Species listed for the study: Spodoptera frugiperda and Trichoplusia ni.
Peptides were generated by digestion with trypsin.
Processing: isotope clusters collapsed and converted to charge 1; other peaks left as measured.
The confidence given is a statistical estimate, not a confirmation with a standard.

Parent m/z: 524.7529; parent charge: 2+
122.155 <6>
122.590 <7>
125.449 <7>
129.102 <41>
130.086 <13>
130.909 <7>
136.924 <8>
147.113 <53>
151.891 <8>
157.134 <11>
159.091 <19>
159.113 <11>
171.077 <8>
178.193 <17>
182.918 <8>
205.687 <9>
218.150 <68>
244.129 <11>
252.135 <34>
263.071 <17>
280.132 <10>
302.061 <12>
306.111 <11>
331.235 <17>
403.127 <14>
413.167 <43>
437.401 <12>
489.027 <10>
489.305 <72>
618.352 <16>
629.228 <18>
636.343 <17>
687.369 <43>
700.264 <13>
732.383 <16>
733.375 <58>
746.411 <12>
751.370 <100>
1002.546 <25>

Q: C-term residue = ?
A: It is lysine (K).

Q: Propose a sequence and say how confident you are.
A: (pyro)-QSVDM(ox)SALAK
Est. probability: 0.99
Other possibilities: nothing close

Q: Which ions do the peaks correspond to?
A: 751.370 is y7+, 489.305 is y5+, 218.150 is y2+, 147.113 is y1+, 687.369 is y7-CH4SO+, 413.167 is b4+, 129.102 is y1-H2O+, 629.228 is b6-H2O+, 331.235 is y3+, 636.343 is y6+, 263.071 is int(DM(ox)), 130.086 is y1-NH3+, 700.264 is b7-H2O+, 306.111 is int(M(ox)SA), 280.132 is b3-H2O+, 171.077 is a2+

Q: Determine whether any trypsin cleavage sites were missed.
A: No missed sites.

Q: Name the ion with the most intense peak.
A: m/z 751.370 is assigned as y7+, that is, the last 7 residues (DMSALAK), charge 1+.